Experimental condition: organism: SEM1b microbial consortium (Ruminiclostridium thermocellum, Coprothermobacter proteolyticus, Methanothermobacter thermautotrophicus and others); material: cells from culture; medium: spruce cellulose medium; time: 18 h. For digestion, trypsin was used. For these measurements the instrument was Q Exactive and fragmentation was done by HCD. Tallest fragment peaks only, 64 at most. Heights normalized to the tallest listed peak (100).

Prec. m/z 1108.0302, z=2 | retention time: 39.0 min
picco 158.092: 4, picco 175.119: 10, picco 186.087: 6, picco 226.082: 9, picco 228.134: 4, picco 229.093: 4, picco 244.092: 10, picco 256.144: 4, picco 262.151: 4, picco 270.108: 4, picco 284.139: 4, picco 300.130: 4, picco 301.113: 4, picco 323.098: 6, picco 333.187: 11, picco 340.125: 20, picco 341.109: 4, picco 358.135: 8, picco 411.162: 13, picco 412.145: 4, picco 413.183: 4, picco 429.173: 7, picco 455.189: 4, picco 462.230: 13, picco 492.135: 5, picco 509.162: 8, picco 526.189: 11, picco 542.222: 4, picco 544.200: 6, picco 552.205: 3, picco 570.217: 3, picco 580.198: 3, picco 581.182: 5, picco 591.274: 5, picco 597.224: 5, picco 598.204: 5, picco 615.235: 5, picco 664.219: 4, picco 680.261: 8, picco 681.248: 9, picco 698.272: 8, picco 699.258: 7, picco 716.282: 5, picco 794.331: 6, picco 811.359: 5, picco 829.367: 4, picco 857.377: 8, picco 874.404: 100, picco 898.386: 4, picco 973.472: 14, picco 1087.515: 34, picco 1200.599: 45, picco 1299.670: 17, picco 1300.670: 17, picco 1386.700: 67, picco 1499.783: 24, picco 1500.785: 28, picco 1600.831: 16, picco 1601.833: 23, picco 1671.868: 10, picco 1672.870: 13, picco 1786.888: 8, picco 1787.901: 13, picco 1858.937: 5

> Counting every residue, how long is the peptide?
20 amino acid residues.

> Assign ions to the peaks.
175.119: y1 +R, 262.151: y2 +S, 333.187: y3 +A, 462.230: y4 +E, 591.274: y5 +E, 874.404: y7 +PW, 973.472: y8 +V, 1087.515: y9 +N, 1200.599: y10 +I, 1299.670: y11 +V, 1386.700: y12 +S, 1499.783: y13 +I, 1600.831: y14 +T, 1671.868: y15 +A, 1786.888: y16 +D, 244.092: b2 +EN, 358.135: b3 +N, 429.173: b4 +A, 544.200: b5 +D, 615.235: b6 +A, 716.282: b7 +T, 829.367: b8 +I, 158.092: y1-NH3, 857.377: y7-NH3, 226.082: b2-H2O, 340.125: b3-H2O, 341.109: b3-NH3, 411.162: b4-H2O, 412.145: b4-NH3, 526.189: b5-H2O, 597.224: b6-H2O, 598.204: b6-NH3, 698.272: b7-H2O, 699.258: b7-NH3, 811.359: b8-H2O, 898.386: b9-H2O, 186.087: int NA, 228.134: int IN, 229.093: int NN, 256.144: int PW-CO, 284.139: int PW, 300.130: int NNA, 301.113: int NAD, 413.183: int PWE, 542.222: int PWEE, 1300.670: y11 13C, 1500.785: y13 13C, 1601.833: y14 13C, 1672.870: y15 13C, 1787.901: y16 13C

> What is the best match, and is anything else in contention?
ENNADATISVINVPWEEASR - very high, 99%

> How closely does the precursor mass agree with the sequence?
From the calculated m/z, 1108.0349, an error of -4.3 ppm follows.

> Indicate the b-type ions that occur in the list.
b2, b3, b4, b5, b6, b7 and b8.

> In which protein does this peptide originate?
Glucose-1-phosphate adenylyltransferase (glgC, A3DK82, Acetivibrio thermocellus), residues 144 to 163.

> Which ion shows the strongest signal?
Ion y7 is the peak at m/z 874.404: the last 7 residues (PWEEASR), charge 1+.